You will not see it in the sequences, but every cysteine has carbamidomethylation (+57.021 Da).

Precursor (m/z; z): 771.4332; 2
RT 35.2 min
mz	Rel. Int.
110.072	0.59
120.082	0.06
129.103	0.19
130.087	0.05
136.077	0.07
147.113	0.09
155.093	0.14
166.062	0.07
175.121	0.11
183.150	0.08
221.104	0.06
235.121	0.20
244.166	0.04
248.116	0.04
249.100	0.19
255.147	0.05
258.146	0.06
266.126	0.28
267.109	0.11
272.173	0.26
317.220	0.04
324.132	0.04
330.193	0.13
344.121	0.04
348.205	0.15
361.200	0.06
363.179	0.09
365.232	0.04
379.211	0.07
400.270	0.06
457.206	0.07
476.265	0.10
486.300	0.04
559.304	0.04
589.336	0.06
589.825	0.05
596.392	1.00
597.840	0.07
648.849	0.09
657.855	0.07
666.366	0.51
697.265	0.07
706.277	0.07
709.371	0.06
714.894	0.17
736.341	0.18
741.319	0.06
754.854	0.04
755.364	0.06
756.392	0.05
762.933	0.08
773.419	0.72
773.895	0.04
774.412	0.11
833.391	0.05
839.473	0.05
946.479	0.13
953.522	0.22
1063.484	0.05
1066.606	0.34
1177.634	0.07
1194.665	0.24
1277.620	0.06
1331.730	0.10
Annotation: 110.07 imm(H), 175.12 y1, 183.15 a2, 235.12 int(PH), 255.15 y2-NH3, 266.13 int(HQ), 272.17 y2, 330.19 b3-H2O, 348.21 b3, 363.18 int(PHQ), 379.21 int(HQI), 400.27 y3, 476.27 b4, 596.39 y5, 597.84 y10²⁺, 657.86 y11-NH3²⁺, 666.37 y11²⁺, 714.89 y12²⁺, 839.47 y7, 946.48 b8, 953.52 y8, 1066.61 y9, 1177.63 y10-NH3, 1194.67 y10, 1331.73 y11
Top candidate: LPHQINQDPVKPR 99%
Chemical formula: C68H112N22O19
Error: +2.9 ppm
Matched intensity: 60%
Species: Candida albicans
Observed mass: 1540.852 Da

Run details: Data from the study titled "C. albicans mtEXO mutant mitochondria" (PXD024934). The sample is from Candida albicans. Conditions of this sample: material: isolated mitochondria; extract: FASP trypsin digest. enzyme=trypsin. The instrument was LTQ Orbitrap Elite, and the fragmentation method was HCD.